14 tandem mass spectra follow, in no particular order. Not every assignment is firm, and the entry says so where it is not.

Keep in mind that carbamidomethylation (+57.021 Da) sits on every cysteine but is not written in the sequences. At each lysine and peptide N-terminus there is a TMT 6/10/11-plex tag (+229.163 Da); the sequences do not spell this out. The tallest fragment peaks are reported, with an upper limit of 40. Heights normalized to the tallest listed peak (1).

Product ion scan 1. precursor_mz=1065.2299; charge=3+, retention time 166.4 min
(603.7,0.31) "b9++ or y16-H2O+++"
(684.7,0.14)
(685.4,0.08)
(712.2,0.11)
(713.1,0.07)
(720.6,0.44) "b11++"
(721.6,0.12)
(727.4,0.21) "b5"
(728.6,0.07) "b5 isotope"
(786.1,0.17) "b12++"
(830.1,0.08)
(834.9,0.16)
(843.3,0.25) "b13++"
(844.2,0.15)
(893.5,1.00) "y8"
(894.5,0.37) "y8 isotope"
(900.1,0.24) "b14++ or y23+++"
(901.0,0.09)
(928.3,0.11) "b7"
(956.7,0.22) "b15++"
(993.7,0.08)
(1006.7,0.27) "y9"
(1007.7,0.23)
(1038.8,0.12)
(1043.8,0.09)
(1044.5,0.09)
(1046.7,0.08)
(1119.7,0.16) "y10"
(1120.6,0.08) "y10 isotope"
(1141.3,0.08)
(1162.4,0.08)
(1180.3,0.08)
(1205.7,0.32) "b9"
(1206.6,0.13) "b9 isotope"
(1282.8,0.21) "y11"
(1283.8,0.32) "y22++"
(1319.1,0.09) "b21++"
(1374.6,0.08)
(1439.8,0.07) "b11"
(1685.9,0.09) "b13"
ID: GPLMVNSNYYAMDLLYILPTHIQAAR [0.90]
PTMs: only the fixed ones | Elemental formula: C143[13C]4H230N35[15N]O39S2 | Mass error: +0.4 ppm | Backbone bonds with an ion: 12 of 25 | Protein: Carnitine O-palmitoyltransferase 1, liver isoform (CPT1A, P50416) | Species: Homo sapiens

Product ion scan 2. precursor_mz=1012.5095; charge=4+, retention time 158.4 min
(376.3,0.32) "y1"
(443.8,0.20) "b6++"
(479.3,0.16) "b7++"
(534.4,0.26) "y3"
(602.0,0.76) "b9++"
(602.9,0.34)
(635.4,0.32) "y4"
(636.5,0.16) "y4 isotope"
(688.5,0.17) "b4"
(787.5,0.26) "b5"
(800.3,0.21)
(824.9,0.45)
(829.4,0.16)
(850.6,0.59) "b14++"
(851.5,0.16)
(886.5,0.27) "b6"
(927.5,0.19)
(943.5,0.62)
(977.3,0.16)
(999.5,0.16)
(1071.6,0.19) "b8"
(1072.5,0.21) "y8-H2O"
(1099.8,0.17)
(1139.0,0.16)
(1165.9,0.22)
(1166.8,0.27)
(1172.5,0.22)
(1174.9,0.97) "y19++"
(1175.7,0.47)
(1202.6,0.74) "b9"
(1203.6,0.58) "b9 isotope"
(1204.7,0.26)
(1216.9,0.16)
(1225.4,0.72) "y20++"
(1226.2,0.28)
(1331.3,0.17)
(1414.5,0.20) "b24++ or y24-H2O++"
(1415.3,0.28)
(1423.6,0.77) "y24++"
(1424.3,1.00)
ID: VTEEVVANMPEGLTPDLVQEACESELNEVTGTK [0.90]
PTMs: only the fixed ones | Elemental formula: C166[13C]8H286N40[15N]2O63S2 | Mass error: -0.7 ppm | Backbone bonds with an ion: 11 of 32 | Protein: Reticulon-4 (RTN4, Q9NQC3) | Species: Homo sapiens

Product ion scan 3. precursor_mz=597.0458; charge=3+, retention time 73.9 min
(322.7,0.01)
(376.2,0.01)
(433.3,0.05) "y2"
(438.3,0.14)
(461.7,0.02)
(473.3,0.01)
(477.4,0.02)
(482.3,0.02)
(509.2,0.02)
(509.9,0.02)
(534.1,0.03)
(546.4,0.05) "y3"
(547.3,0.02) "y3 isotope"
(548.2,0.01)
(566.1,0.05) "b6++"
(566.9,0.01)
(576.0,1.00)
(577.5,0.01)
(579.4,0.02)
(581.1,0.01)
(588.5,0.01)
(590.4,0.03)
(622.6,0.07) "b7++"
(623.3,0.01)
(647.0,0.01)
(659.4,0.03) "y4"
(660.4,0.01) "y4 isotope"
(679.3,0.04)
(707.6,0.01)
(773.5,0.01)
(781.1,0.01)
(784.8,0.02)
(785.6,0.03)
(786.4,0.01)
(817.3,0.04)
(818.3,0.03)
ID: GKPM(ox)ELIIGK [0.90]
PTMs: oxidation on M4 | Elemental formula: C73[13C]12H148N15[15N]3O20S | Mass error: +0.2 ppm | Backbone bonds with an ion: 3 of 9 | Protein: AH receptor-interacting protein (AIP, O00170) | Species: Homo sapiens

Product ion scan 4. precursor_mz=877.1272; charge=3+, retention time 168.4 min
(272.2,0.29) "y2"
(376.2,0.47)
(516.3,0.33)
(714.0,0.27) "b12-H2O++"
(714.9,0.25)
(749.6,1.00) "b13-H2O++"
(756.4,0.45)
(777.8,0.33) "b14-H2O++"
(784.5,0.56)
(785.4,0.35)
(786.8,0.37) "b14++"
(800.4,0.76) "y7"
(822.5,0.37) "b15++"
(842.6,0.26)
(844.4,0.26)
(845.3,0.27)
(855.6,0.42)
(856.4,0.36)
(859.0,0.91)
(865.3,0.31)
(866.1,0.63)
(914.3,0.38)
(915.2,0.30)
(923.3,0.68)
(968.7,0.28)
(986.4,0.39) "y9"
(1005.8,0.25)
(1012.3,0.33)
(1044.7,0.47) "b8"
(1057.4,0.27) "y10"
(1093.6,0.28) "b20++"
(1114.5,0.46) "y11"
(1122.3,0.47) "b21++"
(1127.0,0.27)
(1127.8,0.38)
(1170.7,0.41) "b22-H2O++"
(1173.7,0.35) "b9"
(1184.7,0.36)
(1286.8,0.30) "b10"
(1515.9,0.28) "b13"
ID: LGDFGLLVELGTAGAGEVQEGDPR [0.90]
PTMs: only the fixed ones | Elemental formula: C112[13C]4H186N29[15N]O39 | Mass error: -0.0 ppm | Backbone bonds with an ion: 10 of 23 | Protein: Membrane-associated tyrosine- and threonine-specific cdc2-inhibitory kinase (PKMYT1, Q99640) | Species: Homo sapiens

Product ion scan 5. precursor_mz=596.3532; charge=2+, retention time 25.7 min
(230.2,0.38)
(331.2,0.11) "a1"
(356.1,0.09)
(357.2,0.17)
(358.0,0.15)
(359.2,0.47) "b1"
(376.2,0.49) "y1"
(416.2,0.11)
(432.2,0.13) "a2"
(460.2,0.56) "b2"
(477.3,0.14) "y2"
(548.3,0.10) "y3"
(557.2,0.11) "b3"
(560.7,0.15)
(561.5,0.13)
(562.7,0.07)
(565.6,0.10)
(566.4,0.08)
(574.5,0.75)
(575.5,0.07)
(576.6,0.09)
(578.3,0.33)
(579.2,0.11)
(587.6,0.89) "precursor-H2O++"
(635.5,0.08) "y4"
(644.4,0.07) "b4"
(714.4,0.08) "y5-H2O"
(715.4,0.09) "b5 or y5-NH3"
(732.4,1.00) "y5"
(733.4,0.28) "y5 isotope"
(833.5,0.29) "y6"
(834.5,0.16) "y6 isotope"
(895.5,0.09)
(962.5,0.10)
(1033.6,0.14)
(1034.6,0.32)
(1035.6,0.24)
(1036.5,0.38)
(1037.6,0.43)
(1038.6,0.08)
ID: ETPSATK [0.99]
PTMs: only the fixed ones | Elemental formula: C46[13C]8H92N10[15N]2O17 | Mass error: +0.5 ppm | Backbone bonds with an ion: 6 of 6 | Protein: DNA mismatch repair protein Msh6 (MSH6, P52701) | Species: Homo sapiens

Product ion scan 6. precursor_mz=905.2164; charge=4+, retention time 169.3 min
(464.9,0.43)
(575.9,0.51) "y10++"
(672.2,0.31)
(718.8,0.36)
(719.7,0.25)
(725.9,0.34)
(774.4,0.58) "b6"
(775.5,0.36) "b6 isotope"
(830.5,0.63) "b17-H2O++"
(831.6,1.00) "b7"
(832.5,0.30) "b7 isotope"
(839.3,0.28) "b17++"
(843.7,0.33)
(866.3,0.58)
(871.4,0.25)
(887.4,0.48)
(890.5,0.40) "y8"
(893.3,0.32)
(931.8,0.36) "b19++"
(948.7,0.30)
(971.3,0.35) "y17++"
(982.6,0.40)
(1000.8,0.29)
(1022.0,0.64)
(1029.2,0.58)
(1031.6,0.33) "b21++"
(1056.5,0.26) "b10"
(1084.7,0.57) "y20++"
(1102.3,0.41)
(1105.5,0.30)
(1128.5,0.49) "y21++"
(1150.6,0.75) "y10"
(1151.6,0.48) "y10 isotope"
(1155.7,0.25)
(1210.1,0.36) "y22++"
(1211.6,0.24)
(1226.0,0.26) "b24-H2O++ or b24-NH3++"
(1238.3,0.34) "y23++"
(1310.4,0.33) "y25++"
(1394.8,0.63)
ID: GPPPPVGPAGSGYSGGLALAEYDQPYGGFLDILR [0.90]
PTMs: only the fixed ones | Elemental formula: C164[13C]4H250N39[15N]O49 | Mass error: -1.1 ppm | Backbone bonds with an ion: 13 of 33 | Protein: Cyclin-G-associated kinase (GAK, O14976) | Species: Homo sapiens

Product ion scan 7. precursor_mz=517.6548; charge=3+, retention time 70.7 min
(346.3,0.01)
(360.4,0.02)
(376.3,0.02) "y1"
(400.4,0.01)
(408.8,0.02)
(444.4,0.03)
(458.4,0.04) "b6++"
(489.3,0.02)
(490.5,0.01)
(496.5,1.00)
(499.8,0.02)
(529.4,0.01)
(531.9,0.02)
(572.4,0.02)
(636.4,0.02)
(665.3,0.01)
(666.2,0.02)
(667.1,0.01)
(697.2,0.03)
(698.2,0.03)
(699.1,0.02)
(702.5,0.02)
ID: RIGYPVM(ox)IK [0.90]
PTMs: oxidation on M7 | Elemental formula: C66[13C]8H125N15[15N]2O16S | Mass error: +0.4 ppm | Backbone bonds with an ion: 2 of 8 | Protein: Methylcrotonoyl-CoA carboxylase subunit alpha, mitochondrial (MCCC1, Q96RQ3) | Species: Homo sapiens

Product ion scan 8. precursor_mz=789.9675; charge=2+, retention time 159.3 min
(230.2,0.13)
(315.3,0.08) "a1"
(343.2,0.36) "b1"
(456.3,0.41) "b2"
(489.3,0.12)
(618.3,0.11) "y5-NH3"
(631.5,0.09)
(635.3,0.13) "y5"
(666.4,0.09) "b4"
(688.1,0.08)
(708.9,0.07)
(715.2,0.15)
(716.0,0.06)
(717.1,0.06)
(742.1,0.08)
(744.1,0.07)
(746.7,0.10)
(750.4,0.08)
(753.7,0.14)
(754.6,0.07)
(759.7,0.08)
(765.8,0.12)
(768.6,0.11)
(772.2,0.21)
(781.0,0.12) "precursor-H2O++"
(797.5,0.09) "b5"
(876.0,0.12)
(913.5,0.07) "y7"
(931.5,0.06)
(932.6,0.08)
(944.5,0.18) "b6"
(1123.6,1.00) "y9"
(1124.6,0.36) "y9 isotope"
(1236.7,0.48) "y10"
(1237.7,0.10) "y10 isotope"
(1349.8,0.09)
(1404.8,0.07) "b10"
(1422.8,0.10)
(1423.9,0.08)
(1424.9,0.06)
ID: ILPIMFPSLYR [0.99]
PTMs: only the fixed ones | Elemental formula: C74[13C]4H124N15[15N]O16S | Mass error: -0.1 ppm | Backbone bonds with an ion: 6 of 10 | Protein: Serine/threonine-protein phosphatase 2A 56 kDa regulatory subunit gamma isoform (PPP2R5C, Q13362) | Species: Homo sapiens

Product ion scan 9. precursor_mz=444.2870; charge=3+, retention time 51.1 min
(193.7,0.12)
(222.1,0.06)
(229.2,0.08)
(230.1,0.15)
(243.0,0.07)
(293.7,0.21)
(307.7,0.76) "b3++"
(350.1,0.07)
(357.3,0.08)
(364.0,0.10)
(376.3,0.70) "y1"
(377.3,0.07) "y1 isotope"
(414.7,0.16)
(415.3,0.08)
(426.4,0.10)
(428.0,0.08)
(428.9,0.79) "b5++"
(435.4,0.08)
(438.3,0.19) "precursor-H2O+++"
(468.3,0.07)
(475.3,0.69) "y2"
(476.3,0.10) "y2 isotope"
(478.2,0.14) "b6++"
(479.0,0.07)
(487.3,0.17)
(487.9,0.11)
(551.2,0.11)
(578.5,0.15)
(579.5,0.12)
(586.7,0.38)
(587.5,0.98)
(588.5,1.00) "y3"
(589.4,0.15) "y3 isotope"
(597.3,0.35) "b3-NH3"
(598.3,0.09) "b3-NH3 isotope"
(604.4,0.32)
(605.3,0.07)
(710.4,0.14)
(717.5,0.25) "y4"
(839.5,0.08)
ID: LRDELVK [0.70]

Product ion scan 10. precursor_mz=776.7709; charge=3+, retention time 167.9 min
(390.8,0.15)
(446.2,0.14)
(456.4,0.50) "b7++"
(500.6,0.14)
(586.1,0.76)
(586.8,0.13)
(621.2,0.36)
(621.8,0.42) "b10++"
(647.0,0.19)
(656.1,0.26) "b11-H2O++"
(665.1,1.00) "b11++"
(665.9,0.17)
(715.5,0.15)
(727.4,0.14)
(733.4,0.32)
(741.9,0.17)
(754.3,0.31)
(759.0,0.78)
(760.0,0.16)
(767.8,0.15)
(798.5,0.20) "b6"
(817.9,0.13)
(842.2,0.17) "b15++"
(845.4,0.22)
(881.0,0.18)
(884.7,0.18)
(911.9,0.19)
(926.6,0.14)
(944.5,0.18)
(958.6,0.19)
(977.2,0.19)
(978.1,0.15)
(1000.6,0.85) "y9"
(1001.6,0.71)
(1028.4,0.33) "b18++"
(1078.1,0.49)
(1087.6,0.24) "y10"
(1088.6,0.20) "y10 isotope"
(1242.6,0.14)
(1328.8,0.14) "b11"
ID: ASPLSLLQMASPSGLCVLVR [0.90]
PTMs: only the fixed ones | Elemental formula: C99[13C]4H179N26[15N]O29S2 | Mass error: +0.0 ppm | Backbone bonds with an ion: 6 of 19 | Protein: Exonuclease 3'-5' domain-containing protein 2 (EXD2, Q9NVH0) | Species: Homo sapiens

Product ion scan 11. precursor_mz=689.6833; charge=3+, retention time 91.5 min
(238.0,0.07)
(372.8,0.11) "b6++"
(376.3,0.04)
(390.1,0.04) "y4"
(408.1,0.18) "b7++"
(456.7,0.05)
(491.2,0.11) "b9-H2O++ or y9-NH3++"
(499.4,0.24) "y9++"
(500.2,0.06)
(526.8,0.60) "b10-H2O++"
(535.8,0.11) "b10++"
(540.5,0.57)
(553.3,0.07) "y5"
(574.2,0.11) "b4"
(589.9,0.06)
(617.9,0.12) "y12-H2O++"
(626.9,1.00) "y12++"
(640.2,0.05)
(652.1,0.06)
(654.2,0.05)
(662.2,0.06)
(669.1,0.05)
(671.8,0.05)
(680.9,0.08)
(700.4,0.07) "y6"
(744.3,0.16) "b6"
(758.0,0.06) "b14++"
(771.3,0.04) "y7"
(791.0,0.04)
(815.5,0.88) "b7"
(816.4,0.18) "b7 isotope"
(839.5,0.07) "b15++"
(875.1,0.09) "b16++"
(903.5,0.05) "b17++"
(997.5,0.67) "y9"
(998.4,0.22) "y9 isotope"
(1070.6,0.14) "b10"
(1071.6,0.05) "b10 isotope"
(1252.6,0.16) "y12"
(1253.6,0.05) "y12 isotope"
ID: GDTALGAPSAPEAFYAGSR [0.90]
PTMs: only the fixed ones | Elemental formula: C88[13C]4H140N23[15N]O30 | Mass error: +0.4 ppm | Backbone bonds with an ion: 10 of 18 | Protein: RNA-binding protein MEX3D (MEX3D, Q86XN8) | Species: Homo sapiens

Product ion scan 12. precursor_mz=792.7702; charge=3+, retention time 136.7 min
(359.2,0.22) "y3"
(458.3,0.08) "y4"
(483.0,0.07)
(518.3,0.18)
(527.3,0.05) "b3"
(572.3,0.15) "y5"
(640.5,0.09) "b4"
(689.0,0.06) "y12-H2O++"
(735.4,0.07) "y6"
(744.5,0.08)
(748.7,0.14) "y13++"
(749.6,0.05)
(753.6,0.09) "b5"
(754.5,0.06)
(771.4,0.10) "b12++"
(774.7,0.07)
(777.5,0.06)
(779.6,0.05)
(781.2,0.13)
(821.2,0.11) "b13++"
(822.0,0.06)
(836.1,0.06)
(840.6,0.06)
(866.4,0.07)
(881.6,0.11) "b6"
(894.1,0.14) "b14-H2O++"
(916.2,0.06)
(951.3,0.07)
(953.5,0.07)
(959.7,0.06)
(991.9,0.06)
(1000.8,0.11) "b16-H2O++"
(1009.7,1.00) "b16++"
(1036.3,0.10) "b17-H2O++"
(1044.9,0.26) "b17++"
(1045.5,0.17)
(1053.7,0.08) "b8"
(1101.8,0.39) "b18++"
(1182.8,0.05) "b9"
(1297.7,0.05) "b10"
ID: AILLLQTAEDQDTYNVAIR [0.99]
PTMs: only the fixed ones | Elemental formula: C102[13C]4H175N26[15N]O34 | Mass error: -0.5 ppm | Backbone bonds with an ion: 14 of 18 | Protein: Superkiller complex protein 3 (SKIC3, Q6PGP7) | Species: Homo sapiens

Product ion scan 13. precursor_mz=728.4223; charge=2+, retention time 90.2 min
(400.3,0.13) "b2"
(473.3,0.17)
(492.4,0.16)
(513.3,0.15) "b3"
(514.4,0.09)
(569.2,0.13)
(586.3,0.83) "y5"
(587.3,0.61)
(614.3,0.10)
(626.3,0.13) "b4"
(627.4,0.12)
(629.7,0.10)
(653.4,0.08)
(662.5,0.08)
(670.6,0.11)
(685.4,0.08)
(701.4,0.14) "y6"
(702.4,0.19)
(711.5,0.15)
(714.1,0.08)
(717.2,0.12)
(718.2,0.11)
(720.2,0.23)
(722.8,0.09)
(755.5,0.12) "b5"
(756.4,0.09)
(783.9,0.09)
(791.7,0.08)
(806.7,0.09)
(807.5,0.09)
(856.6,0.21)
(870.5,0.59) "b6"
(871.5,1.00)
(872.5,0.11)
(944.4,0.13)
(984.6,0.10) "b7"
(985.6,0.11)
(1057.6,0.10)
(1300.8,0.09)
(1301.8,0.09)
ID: GLLLEDNPSIR [0.99]
PTMs: only the fixed ones | Elemental formula: C61[13C]4H111N16[15N]O20 | Mass error: +0.3 ppm | Backbone bonds with an ion: 6 of 10

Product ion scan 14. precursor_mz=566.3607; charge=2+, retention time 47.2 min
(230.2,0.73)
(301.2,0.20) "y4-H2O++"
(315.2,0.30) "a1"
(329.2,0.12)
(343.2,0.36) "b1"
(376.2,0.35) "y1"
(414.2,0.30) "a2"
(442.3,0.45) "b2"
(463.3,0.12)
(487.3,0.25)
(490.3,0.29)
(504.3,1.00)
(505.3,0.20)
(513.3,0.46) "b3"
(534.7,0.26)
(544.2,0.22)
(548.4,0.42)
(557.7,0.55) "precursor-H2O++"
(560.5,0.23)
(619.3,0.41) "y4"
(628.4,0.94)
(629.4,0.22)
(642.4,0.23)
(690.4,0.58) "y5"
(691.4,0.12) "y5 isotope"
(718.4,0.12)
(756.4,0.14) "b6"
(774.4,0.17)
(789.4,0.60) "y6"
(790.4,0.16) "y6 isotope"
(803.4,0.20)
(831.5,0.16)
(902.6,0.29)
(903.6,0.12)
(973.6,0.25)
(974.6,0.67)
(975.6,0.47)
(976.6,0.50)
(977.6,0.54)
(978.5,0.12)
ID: IVAGEGK [0.40] / VLDAAGK [0.15]

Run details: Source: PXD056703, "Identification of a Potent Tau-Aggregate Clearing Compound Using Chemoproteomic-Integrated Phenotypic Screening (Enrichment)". Source organism: Homo sapiens. Enzyme used for proteolysis: trypsin. MS instrument: Orbitrap Fusion Lumos | fragmentation: CID. Fragments were measured at unit resolution, so match them within 0.5 m/z.